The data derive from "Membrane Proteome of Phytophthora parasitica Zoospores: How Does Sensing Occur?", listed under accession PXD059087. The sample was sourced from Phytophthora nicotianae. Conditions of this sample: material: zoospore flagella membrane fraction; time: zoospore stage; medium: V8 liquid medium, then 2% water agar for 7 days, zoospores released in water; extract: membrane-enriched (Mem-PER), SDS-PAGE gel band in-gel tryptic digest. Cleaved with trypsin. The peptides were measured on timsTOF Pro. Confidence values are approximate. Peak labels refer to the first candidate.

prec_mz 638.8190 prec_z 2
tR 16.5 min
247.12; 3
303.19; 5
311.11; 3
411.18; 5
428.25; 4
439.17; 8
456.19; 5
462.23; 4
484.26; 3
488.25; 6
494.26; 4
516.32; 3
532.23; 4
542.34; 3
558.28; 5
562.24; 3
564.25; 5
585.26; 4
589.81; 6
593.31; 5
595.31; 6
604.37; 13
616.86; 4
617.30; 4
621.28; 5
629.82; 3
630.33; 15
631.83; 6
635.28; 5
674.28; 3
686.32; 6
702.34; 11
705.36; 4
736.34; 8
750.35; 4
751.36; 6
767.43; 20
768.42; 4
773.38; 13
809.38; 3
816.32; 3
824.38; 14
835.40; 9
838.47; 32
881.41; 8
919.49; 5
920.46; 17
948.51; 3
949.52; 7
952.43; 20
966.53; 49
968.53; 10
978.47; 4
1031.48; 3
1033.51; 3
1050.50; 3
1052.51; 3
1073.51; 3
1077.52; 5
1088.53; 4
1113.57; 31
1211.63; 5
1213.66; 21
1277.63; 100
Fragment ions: 311.11 = b2, 439.17 = b3, 604.37 = y6, 767.43 = y7, 838.47 = y8, 948.51 = y9-H2O, 966.53 = y9, 1113.57 = y10
Suggested sequence: YM[Oxidation]QAYSTLGVK
Confidence: secure
PTMs: oxidation on M2
Calculated monoisotopic mass: 1275.6169 Da
Matched intensity: 27%
Bond coverage: 5 of 10
Source protein: Mitochondrial import inner membrane translocase subunit (AM587_10005682, W2M6H5)
Position in protein: 73-83
Taxon: Phytophthora nicotianae